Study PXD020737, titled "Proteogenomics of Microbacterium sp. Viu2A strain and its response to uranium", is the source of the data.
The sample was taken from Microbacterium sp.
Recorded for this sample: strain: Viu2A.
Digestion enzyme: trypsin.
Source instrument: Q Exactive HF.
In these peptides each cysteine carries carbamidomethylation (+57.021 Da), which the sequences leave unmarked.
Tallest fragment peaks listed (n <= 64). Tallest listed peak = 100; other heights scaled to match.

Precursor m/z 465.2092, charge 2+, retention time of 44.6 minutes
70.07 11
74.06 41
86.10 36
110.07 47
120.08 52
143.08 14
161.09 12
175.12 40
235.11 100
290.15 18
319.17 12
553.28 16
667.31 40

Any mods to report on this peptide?
No, none.

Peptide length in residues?
It has 8 residues.

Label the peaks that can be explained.
y1 175.12; y3 319.17; y5 553.28; y6 667.31; a2 235.11; F immonium 120.08

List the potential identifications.
DFNSFGSR
Match probability: 0.99